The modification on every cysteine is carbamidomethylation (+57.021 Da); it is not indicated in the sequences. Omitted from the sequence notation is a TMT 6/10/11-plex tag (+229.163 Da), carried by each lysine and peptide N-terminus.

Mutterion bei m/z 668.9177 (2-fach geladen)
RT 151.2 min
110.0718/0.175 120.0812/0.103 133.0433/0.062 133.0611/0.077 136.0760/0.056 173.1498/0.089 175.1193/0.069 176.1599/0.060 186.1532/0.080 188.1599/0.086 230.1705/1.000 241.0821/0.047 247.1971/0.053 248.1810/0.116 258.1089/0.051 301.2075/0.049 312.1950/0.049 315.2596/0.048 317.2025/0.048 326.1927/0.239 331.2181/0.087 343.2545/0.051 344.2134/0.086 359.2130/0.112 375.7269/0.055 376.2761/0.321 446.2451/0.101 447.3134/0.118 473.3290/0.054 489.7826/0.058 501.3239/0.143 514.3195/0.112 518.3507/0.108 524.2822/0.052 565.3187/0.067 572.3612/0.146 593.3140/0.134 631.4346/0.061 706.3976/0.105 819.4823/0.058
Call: ESFLLAAK
Certainty: 99%
Calculated monoisotopic mass: 1335.8168 Da
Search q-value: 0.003
Protein's organism: Emiliania huxleyi
Cleavage: one end was not made by the enzyme
Fragment matches:
F immonium: 120.0812
cleaved tag: 230.1705
a(1): 331.2181
b(1): 359.2130
y(1): 376.2761
b(2): 446.2451
y(2): 447.3134
y(3)-NH3: 501.3239
y(3): 518.3507
a(3): 565.3187
b(3): 593.3140
y(4): 631.4346
b(4): 706.3976
b(5): 819.4823

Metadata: The sample derives from Emiliania huxleyi. Digestion protease: trypsin. Spectra were recorded on Q Exactive HF using HCD fragmentation.